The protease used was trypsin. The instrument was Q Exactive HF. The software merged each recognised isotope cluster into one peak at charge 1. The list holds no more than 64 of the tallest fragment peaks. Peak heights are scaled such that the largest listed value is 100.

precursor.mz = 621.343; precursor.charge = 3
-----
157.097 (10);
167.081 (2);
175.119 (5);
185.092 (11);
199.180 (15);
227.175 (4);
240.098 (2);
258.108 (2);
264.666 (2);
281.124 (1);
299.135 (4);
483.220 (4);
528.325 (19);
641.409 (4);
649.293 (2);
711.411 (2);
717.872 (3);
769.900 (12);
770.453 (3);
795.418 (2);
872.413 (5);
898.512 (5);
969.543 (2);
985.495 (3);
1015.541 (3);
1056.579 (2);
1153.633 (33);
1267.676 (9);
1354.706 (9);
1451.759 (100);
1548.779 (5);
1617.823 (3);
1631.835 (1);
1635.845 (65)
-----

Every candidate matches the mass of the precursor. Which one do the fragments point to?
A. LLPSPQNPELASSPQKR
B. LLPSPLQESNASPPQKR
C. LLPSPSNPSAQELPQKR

C (LLPSPSNPSAQELPQKR). Match counts for b and y ions: 9 for A, 8 for B and 15 for C.

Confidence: confident
Annotation: 1451.759 (y13); 1635.845 (y15); 1153.633 (y10); 528.325 (y4); 199.180 (a2); 769.900 (y14++); 185.092 (internal PS); 157.097 (internal PS-CO); 1354.706 (y12); 1267.676 (y11); 898.512 (y7); 175.119 (y1); 641.409 (y5); 227.175 (b2); 299.135 (internal PSN); 483.220 (internal PSPSN); 717.872 (y13-NH3++); 1617.823 (y15-H2O); 770.453 (y6); 969.543 (y8); 264.666 (y4++); 1056.579 (y9); 167.081 (internal PS-H2O); 240.098 (internal QE-H2O); 258.108 (internal QE); 281.124 (internal PSN-H2O)